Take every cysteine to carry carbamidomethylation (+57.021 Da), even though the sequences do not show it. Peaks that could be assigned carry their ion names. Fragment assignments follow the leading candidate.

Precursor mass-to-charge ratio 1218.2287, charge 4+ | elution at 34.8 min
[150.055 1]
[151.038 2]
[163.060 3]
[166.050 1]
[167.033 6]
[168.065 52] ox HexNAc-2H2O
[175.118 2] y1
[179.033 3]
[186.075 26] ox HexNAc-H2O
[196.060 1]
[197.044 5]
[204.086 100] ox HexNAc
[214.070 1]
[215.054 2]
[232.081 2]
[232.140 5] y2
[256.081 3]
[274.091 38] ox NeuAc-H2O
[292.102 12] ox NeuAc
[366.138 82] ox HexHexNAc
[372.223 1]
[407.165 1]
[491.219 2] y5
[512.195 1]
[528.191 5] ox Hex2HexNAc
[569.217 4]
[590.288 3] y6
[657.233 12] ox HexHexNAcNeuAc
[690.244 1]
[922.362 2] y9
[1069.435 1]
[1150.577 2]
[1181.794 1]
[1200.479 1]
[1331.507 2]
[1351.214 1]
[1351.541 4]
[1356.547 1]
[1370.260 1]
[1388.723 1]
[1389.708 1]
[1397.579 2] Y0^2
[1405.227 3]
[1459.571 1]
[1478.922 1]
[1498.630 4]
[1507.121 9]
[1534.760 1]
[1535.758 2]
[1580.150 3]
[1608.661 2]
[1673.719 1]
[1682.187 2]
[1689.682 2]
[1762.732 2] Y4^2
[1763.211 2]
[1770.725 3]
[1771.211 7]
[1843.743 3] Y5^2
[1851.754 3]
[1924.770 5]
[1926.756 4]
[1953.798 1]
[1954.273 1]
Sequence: YYNQSEGGSHTIQLMYGCDVGSDGR plus an N-glycan near 2076 Da; its composition is open (0.90)

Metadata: Digestion: trypsin. The peptide ions were fragmented by HCD.